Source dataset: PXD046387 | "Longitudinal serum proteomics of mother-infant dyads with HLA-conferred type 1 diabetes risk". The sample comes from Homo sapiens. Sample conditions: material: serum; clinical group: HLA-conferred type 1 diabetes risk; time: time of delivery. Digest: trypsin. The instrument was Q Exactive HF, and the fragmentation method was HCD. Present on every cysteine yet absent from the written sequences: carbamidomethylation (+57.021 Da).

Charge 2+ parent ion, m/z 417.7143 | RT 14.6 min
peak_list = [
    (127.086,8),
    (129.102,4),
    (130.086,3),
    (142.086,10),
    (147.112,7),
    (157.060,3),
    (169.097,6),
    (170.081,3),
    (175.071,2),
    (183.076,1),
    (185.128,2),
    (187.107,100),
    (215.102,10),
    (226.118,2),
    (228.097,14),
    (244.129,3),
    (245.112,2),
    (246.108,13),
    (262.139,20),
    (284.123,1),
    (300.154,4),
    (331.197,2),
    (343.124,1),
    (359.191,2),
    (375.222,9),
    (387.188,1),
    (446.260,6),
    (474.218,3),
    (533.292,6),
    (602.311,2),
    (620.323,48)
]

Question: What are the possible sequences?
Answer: DVSSALDK
ID confidence: 99%

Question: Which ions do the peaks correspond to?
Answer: 187.107 [a2], 620.323 [y6], 262.139 [y2], 228.097 [int(SSA-H2O)], 246.108 [int(SSA)], 215.102 [b2], 375.222 [y3], 147.112 [y1], 446.260 [y4], 533.292 [y5], 129.102 [y1-H2O], 300.154 [int(ALD)], 157.060 [int(SS-H2O)], 130.086 [y1-NH3], 244.129 [y2-H2O], 602.311 [y6-H2O], 359.191 [int(SSAL)], 185.128 [int(AL)], 175.071 [int(SS)], 245.112 [y2-NH3], 387.188 [int(SALD)], 284.123 [b3-H2O]